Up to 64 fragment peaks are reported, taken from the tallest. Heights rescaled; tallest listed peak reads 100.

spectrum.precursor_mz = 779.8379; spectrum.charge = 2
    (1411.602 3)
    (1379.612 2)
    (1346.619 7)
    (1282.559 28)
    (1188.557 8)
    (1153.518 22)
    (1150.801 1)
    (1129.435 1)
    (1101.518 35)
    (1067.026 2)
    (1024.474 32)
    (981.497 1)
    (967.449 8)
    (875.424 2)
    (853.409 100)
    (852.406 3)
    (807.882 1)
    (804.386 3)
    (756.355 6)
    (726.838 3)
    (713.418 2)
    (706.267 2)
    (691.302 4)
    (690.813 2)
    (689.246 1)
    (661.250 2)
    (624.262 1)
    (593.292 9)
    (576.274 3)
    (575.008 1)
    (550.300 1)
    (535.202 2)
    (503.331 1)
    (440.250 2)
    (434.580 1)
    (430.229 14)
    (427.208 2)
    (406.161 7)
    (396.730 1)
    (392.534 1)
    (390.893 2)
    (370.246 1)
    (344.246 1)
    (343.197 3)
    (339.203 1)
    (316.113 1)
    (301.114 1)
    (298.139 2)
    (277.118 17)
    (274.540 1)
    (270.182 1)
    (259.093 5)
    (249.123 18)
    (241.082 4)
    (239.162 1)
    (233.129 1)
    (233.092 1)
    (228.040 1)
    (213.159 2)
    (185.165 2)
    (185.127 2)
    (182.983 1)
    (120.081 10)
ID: FEEEGNPYYSSAR(+10.01) (confidence 99%)
Backbone bonds with an ion: 11 of 12
Source protein: Methylcrotonoyl-CoA carboxylase beta chain, mitochondrial (MCCC2, Q9HCC0)
Location: 513-525
Protein's organism: Homo sapiens
Order not fixed by the main ion series: S11-A12
Labelled peaks: F immonium 120.081; y1+ 185.127; internal EE-H2O 241.082; a2+ 249.123; internal EE 259.093; b2+ 277.118; internal EGN 301.114; internal EEG 316.113; y3+ 343.197; b3+ 406.161; y7++ 427.208; y4+ 430.229; b4+ 535.202; y5+ 593.292; b6-NH3+ 689.246; b6+ 706.267; y6+ 756.355; y7+ 853.409; y8+ 967.449; y9+ 1024.474; y10+ 1153.518; y11+ 1282.559; y12+ 1411.602

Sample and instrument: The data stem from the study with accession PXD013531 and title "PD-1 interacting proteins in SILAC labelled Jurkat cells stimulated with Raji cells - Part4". The biological material was derived from Homo sapiens. Experimental condition: strain: Jurkat T cells with heavy-labelled Raji B cells; material: PD-1-OST affinity-purified complexes from cell lysate; extract: Strep-Tactin affinity purification. enzyme=trypsin. Instrument used: Orbitrap Fusion Lumos. The software merged each recognised isotope cluster into one peak at charge 1.